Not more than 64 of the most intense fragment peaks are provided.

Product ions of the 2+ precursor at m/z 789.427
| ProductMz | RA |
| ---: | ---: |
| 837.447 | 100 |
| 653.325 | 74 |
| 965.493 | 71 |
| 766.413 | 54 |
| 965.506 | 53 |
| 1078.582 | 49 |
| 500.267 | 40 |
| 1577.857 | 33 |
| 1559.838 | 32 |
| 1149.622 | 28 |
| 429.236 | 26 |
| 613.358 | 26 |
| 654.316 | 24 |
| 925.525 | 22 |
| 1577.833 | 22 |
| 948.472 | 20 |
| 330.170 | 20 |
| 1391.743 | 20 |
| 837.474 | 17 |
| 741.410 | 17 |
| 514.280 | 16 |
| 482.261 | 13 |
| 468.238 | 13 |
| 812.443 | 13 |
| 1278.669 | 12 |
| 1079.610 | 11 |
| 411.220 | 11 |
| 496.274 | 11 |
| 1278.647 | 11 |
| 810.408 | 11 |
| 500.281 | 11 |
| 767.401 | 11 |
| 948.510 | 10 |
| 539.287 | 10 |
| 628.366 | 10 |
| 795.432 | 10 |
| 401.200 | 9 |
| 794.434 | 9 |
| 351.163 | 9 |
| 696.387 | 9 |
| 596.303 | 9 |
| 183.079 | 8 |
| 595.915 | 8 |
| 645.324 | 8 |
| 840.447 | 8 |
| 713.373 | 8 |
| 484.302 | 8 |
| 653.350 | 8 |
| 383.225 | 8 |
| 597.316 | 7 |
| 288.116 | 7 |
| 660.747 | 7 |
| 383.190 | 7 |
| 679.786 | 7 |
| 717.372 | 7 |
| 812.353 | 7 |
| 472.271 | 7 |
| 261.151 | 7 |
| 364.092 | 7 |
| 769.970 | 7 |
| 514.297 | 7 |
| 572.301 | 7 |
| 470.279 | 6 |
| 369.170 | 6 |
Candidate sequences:
- VSLEAIQALGGAGYTK (confidence 99%)
Mods: none
Chemical formula: C70H116N18O23
Calculated monoisotopic mass: 1576.8461 Da
Share of listed intensity explained: 59%
Bond coverage: 12 of 15
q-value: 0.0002
Protein's organism: Caulobacter vibrioides
Ion assignments:
internal SLEA: 401.200
y3+: 411.220
b4+: 429.236
y4+: 468.238
b5-H2O+: 482.261
b5+: 500.267
y5+: 539.287
y6+: 596.303
b6+: 613.358
y7+: 653.325
y14++: 696.387
b7+: 741.410
y8+: 766.413
b8-H2O+: 794.434
b8-NH3+: 795.432
b8+: 812.443
y9+: 837.447
b9+: 925.525
y10-NH3+: 948.472
y10+: 965.506
y11+: 1078.582
y12+: 1149.622
y13+: 1278.669
y14+: 1391.743
parent+: 1577.857

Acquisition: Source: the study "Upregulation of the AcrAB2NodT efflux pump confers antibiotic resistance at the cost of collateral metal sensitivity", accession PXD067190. Organism: Caulobacter vibrioides. Conditions of this sample: material: whole cells (total protein fraction). Peptides were generated by digestion with trypsin. Acquired on timsTOF Pro.